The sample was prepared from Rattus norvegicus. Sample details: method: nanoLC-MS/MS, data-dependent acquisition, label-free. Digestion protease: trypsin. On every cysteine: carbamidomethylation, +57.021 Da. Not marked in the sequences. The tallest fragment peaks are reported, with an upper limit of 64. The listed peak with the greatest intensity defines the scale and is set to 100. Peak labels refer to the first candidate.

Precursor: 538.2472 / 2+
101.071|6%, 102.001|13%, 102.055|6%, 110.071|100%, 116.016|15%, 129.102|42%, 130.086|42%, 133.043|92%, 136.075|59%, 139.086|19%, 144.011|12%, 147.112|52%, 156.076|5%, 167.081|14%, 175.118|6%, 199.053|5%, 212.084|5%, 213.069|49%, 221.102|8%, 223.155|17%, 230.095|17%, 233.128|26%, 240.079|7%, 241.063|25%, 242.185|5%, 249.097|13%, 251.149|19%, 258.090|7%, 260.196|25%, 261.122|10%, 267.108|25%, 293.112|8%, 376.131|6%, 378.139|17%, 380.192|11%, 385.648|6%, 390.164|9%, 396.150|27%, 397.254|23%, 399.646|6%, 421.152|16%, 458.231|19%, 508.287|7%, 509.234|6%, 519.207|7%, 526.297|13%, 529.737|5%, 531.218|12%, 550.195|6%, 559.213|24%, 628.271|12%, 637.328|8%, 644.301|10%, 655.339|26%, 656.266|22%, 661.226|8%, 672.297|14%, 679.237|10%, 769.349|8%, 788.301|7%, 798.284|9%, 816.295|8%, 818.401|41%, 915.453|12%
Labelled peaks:
| m/z | ion |
|---|---|
| 147.112 | y1 +K |
| 260.196 | y2 +I |
| 397.254 | y3 +H |
| 526.297 | y4 +E |
| 655.339 | y5 +E |
| 818.401 | y6 +Y |
| 915.453 | y7 +P |
| 458.231 | y7(2+) |
| 258.090 | b2 +CP |
| 421.152 | b3 +Y |
| 550.195 | b4 +E |
| 679.237 | b5 +E |
| 816.295 | b6 +H |
| 129.102 | y1-H2O |
| 130.086 | y1-NH3 |
| 242.185 | y2-H2O |
| 508.287 | y4-H2O |
| 637.328 | y5-H2O |
| 240.079 | b2-H2O |
| 661.226 | b5-H2O |
| 798.284 | b6-H2O |
| 399.646 | b6-H2O(2+) |
| 133.043 | a1 |
| 230.095 | a2 |
| 788.301 | a6 |
| 529.737 | parent-NH3(2+) |
| 223.155 | internal-HI-CO |
| 233.128 | internal-PY-CO |
| 249.097 | internal-EH-H2O |
| 251.149 | internal-HI |
| 261.122 | internal-PY |
| 267.108 | internal-EH |
| 293.112 | internal-YE |
| 378.139 | internal-EEH-H2O |
| 380.192 | internal-EHI |
| 390.164 | internal-PYE |
| 396.150 | internal-EEH |
| 509.234 | internal-EEHI |
| 519.207 | internal-PYEE |
| 559.213 | internal-YEEH |
| 656.266 | internal-PYEEH |
| 769.349 | internal-PYEEHI |
| 102.055 | immonium E |
| 110.071 | immonium H |
| 136.075 | immonium Y |
Ranked matches:
#1 CPYEEHIK (high, 99%)
Formula: C47H70N12O15S
Precursor error: -0.5 ppm
Matched intensity: 79%
Backbone bonds with an ion: 7 of 7
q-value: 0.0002
Protein: Albumin (Alb, P02770)
Residues: 58-65
Protein's organism: Rattus norvegicus
Neutral mass: 1074.480 Da
Stretches of unproven order: none